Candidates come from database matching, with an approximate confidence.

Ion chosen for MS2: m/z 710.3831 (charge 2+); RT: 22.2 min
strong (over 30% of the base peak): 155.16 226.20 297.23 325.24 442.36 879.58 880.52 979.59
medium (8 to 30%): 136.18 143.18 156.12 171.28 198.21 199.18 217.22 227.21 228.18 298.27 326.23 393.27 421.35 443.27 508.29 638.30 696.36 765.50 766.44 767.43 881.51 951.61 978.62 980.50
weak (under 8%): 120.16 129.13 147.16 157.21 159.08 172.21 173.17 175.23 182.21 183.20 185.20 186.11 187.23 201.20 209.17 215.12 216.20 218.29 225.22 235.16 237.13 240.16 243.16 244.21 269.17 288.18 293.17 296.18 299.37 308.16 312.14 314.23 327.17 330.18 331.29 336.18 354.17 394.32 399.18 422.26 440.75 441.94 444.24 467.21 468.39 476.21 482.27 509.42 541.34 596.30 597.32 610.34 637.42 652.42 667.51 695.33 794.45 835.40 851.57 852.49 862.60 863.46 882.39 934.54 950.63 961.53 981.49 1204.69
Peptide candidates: {"IAVHSEQNVPGAVV": "90%"}
Mods: none
Molecular formula: C62H102N18O20
Calculated monoisotopic mass: 1418.7518 Da
Mass error: -0.1 ppm
Matched intensity: 21%
Protein: Hexamerin 110 (Hex110, A0A7M6UMR7)
Residues: 522-535
Organism: Apis mellifera
Stretches of unproven order: I1-A2, V3-H4, P10-G11
What each peak is: 185.20 [b2], 217.22 [y2], 288.18 [y3], 393.27 [a4], 421.35 [b4], 422.26 [b4 13C], 442.36 [y5], 508.29 [b5], 541.34 [y6], 637.42 [b6], 765.50 [b7], 766.44 [y8-NH3], 767.43 [y8-NH3 13C], 851.57 [a8], 879.58 [b8], 950.63 [a9], 961.53 [b9-NH3], 978.62 [b9]

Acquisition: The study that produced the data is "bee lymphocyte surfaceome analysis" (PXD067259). Derived from Apis mellifera. The study maps the cell surface proteome (surfaceome) of honey bee hemocytes to catalogue proteins that mediate immune cell interactions. Hemocytes were shaved with trypsin to release surface peptides, which were analysed by shotgun proteomics alongside transcriptomics. Recorded for this sample: material: hemocytes; extract: cell-surface tryptic shaving peptides. Digestion protease: trypsin. Data were collected with HCD fragmentation on Orbitrap Exploris 240. Low-resolution MS/MS; allow 0.5 m/z on fragment masses.